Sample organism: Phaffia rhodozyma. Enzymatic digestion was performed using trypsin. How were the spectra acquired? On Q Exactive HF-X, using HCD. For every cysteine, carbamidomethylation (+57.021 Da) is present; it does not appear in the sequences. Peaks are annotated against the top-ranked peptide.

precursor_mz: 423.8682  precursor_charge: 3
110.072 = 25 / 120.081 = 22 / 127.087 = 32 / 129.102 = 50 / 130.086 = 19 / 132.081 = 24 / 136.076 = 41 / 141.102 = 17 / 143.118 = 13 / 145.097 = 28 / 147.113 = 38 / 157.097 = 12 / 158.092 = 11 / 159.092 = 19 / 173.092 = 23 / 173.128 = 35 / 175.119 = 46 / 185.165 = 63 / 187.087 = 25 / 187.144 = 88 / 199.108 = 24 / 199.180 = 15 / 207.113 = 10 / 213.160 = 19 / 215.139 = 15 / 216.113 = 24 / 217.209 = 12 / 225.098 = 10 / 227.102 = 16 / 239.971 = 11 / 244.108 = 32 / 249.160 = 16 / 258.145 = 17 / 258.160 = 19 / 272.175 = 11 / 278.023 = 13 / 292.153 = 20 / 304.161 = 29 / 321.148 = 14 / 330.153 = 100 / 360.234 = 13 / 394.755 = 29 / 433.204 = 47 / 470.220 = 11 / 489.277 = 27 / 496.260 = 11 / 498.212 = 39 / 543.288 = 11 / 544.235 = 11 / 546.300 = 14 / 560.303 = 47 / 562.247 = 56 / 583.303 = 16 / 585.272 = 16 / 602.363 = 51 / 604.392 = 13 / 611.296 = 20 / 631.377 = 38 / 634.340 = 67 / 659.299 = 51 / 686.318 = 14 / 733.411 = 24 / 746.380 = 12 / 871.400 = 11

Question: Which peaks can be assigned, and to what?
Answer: H immonium at 110.07 | y1-NH3 at 158.09 | y1 at 175.12 | y2 at 304.16 | y5-H2O++ at 321.15 | y5++ at 330.15 | y3 at 433.20 | a5 at 470.22 | b5 at 498.21 | y4-H2O at 544.24 | y4 at 562.25 | a6 at 583.30 | b6 at 611.30 | y5 at 659.30

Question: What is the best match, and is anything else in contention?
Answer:
1. MTHAGIPEEER (secure)

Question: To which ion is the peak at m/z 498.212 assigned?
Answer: m/z 498.212: b5, the first 5 residues (MTHAG), charge 1+.